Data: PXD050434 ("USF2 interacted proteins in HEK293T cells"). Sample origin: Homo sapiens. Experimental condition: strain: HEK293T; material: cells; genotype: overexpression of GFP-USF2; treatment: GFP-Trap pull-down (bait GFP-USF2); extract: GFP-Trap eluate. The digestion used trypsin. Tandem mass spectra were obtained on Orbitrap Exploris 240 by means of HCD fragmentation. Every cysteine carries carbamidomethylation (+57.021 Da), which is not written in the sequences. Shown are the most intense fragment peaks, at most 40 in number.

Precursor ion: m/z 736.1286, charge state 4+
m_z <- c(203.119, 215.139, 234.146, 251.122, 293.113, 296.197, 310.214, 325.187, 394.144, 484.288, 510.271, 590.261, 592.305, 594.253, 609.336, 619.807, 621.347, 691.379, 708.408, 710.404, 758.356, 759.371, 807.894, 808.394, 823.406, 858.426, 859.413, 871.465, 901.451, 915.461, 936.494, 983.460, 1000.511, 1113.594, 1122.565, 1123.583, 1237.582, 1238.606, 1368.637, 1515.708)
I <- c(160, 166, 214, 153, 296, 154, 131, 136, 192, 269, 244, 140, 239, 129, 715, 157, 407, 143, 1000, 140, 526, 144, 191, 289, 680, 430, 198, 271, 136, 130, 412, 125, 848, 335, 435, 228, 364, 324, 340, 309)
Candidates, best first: {"VPLNGQVYELLTVFMDWISDHHLSK": "98%"}
PTMs: none
Calculated mass: 2940.4844 Da
Bonds covered: 17 of 24
From protein: Coiled-coil domain-containing protein 138 (CCDC138, Q96M89)
Stretches of unproven order: V1-L3, N4-Q6, S19-D20, H22-L23, S24-K25
Marked peaks: y(2) 234.15, y(4) 484.29, y(5) 621.35, y(7) 823.41, y(8) 936.49, y(9) 1122.57, y(10) 1237.58, y(11) 1368.64, y(12) 1515.71, y(12)++ 758.36, y(13)++ 807.89, y(14)++ 858.43, b(3) 310.21, b(6) 609.34, b(7) 708.41, b(8) 871.47, b(9) 1000.51, b(10) 1113.59, b(6)-NH3 592.31, b(7)-NH3 691.38, int. LT 215.14, int. YE 293.11, int. PLN 325.19, int. FMD 394.14, int. PLNGQ 510.27, y(13)++ M+1 808.39